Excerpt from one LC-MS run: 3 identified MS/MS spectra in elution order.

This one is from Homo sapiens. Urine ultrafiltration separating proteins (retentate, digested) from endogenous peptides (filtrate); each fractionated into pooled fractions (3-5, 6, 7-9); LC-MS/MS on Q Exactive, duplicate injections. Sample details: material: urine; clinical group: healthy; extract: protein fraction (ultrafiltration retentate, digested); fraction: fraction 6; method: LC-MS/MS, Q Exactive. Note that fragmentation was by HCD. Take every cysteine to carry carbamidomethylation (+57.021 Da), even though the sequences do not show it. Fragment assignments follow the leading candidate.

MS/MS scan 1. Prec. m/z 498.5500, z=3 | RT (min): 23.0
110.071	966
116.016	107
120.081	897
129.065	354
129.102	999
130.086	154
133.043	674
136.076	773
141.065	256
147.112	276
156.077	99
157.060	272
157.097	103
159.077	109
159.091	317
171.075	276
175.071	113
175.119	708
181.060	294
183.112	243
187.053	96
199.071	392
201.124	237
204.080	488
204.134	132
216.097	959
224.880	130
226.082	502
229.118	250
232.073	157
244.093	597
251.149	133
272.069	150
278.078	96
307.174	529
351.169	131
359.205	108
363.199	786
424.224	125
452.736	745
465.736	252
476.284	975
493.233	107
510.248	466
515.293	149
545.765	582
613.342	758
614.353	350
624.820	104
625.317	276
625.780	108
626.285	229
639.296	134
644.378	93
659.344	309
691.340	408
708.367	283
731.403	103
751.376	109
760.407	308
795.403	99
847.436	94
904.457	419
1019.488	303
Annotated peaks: y1 +R 175.12, y3 +ST 363.20, y4 +L 476.28, y5 +H 613.34, y5^2 307.17, y6 +F 760.41, y7 +S 847.44, y7^2 424.22, y8 +G 904.46, y8^2 452.74, y9 +D 1019.49, y9^2 510.25, y10^2 +A 545.77, y11^2 +C 625.78, b2 +NE 244.09, b2-H2O 226.08, a2 216.10, int. LS-H2O 183.11, int. LS 201.12, int. CA-CO 204.08, int. CA 232.07, int. HL 251.15, immonium H 110.07, immonium F 120.08, immonium C(cam) 133.04
Candidates, best first:
1) NECADGSFHLSTR (confidence 90%)
PTMs: only the fixed ones
Calculated mass: 1492.6365 Da
Protein's organism: Homo sapiens

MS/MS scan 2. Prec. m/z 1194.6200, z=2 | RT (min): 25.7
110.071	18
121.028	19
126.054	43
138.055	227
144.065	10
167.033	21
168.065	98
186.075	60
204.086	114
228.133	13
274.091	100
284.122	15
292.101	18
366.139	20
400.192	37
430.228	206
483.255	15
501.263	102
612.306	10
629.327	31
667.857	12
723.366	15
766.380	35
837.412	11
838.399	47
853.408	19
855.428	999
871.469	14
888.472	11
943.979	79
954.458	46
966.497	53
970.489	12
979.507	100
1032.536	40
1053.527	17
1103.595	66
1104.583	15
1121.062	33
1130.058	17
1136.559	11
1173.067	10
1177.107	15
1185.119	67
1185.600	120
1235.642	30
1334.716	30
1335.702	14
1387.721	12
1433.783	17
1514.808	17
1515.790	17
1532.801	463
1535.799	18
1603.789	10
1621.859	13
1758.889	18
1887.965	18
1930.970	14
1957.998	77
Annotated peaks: y4 430.23, y5 +A 501.26, y6 +Q 629.33, y7 +H 766.38, y8 +S 853.41, y9 +T 954.46, y10 +V 1053.53, y15 1532.80, y18^2 +RQD 966.50, b2 +NI 228.13, b7 855.43, b10 +PPS 1136.56, b11 +V 1235.64, b12 +V 1334.72, b12^2 667.86, b13 +V 1433.78, b15 +TS 1621.86, b16 +H 1758.89, b17^2 +Q 943.98, b18 +A 1958.00, b18^2 979.51, b21^2 +PGE 1121.06, y5-H2O 483.26, y6-NH3 612.31, y15-H2O 1514.81, y15-NH3 1515.79, b6-NH3 723.37, b7-H2O 837.41, b7-NH3 838.40, b18-H2O^2 970.49, prec-H2O^2 1185.12, prec-NH3^2 1185.60, int. PGE 284.12, int. DRQ 400.19, immonium H 110.07
Candidates, best first:
1) NILDRQDPPSVVVTSHQAPGEK via the M+1 peak (confidence 90%)
PTMs: none
Calculated mass: 2386.2241 Da
Protein's organism: Homo sapiens

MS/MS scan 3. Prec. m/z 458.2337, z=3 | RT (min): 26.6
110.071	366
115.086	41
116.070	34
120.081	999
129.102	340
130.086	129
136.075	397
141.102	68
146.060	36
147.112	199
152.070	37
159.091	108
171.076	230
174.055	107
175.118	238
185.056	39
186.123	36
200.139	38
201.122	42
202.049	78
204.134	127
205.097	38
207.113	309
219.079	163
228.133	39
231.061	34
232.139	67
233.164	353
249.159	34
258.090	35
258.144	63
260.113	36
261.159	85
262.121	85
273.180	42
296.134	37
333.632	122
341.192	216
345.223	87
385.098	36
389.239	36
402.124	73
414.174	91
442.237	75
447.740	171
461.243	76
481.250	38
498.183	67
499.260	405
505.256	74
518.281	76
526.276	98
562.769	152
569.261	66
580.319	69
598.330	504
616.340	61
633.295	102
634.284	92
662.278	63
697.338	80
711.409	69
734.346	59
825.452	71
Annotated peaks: y1 +K 147.11, y2 +G 204.13, y3 +H 341.19, y4 +T 442.24, y5 +G 499.26, y6 +V 598.33, y7 +I 711.41, y8 +N 825.45, b2 +IF 261.16, b6 662.28, y1-H2O 129.10, y1-NH3 130.09, y2-H2O 186.12, y5-H2O 481.25, y6-H2O 580.32, a2 233.16, a6 634.28, int. NI-CO 200.14, int. FG 205.10, int. NI 228.13, int. N[Deamidated]D 231.06, int. VGT 258.14, int. GTH 296.13, int. GN[Deamidated]DN 402.12, immonium H 110.07, immonium F 120.08
Candidates, best first:
1) IFGN[Deamidated]DNIVGTHGK (confidence 90%)
2) IFGNDN[Deamidated]IVGTHGK (confidence 10%)
The fragments leave the site open.
PTMs: deamidation on N4
Calculated mass: 1371.6783 Da
Protein's organism: Homo sapiens